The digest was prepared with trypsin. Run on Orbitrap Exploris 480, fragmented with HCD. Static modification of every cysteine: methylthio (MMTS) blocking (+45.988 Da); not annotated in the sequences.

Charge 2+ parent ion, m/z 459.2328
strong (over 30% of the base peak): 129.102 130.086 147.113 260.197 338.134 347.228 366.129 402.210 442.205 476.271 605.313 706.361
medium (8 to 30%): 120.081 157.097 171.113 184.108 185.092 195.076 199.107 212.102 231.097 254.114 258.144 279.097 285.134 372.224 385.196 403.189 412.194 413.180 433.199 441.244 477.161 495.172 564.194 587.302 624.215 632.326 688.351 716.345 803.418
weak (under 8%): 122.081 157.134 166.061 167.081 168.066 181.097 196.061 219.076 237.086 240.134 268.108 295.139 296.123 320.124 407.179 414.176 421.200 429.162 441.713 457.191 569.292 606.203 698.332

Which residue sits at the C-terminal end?
K (lysine).

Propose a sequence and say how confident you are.
NPTEESLK (prob. 0.99)

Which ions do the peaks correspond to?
[(147.113, "y1"), (706.361, "y6"), (129.102, "y1-H2O"), (347.228, "y3"), (402.210, "y7^2"), (130.086, "y1-NH3"), (476.271, "y4"), (605.313, "y5"), (260.197, "y2"), (195.076, "b2-NH3"), (587.302, "y5-H2O"), (184.108, "a2"), (171.113, "int. PT-CO"), (212.102, "b2"), (803.418, "y7"), (688.351, "y6-H2O"), (231.097, "int. TE"), (199.107, "int. PT"), (181.097, "int. PT-H2O"), (457.191, "int. PTEE"), (296.123, "b3-NH3"), (295.139, "b3-H2O")]

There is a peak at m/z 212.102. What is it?
m/z 212.102 represents b2, namely the first 2 residues (NP), charge 1+.

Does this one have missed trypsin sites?
Count: 0.

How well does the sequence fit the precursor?
Theory gives m/z 459.2324; the error is then +0.9 ppm.